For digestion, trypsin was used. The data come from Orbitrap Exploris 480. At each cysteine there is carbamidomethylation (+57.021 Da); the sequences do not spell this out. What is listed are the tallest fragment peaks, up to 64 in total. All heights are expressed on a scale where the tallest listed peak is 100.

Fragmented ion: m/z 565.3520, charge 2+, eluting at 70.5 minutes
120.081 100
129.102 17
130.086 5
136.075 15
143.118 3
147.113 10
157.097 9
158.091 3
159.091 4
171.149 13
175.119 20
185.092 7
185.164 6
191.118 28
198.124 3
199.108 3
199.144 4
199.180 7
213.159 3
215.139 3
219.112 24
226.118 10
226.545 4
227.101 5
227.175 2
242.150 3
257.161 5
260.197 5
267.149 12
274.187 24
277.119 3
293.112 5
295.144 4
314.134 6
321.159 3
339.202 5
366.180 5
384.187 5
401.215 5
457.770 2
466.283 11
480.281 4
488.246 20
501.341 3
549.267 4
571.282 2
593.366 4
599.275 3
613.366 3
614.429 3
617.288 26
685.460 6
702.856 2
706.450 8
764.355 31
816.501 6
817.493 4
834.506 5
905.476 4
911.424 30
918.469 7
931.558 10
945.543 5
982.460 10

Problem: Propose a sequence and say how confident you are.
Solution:
  VVPQIIYGLK - 99%

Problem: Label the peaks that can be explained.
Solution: y1-H2O = 129.10, imm(Y) = 136.08, a2 = 171.15, y8^2 = 466.28, y1 = 147.11, y8 = 931.56, y6 = 706.45, y7 = 834.51, y1-NH3 = 130.09, y2 = 260.20, y4 = 480.28, b2 = 199.14, y5 = 593.37, y8-NH3^2 = 457.77
Further peaks fit a co-eluting peptide: FAFFESPER/2 at m/z 565.27, with y1 = 175.12, b2 = 219.11, b3 = 366.18, y3 = 401.22, y4 = 488.25, y5 = 617.29, y6 = 764.36, y7 = 911.42, y8 = 982.46